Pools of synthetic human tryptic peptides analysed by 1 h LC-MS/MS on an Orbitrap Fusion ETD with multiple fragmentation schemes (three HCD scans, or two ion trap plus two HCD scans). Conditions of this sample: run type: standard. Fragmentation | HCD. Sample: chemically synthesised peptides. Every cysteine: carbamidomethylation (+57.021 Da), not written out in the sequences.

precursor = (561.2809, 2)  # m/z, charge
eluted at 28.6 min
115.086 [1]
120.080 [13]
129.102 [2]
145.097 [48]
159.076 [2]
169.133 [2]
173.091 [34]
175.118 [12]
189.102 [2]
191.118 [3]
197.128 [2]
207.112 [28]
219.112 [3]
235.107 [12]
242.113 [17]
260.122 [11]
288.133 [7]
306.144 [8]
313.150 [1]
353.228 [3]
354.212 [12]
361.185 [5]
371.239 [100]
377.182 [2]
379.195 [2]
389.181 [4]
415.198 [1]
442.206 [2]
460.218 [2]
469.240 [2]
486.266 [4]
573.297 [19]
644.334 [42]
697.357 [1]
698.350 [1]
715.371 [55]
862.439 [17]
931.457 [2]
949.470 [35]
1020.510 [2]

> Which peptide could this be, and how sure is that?
TASFAASDPVR
Confidence: confident, 99%
Close rivals: nothing close

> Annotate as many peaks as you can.
mz,ion
175.118,y1
371.239,y3
486.266,y4
573.297,y5
644.334,y6
715.371,y7
862.439,y8
949.470,y9
1020.510,y10
173.091,b2
260.122,b3
353.228,y3-H2O
354.212,y3-NH3
469.240,y4-NH3
697.357,y7-H2O
698.350,y7-NH3
931.457,y9-H2O
242.113,b3-H2O
389.181,b4-H2O
460.218,b5-H2O
145.097,a2
159.076,int. AS
169.133,int. PV-CO
191.118,int. FA-CO
197.128,int. PV
207.112,int. SF-CO
219.112,int. FA
235.107,int. SF
288.133,int. ASF-H2O
306.144,int. ASF
377.182,int. ASFA
120.080,imm. F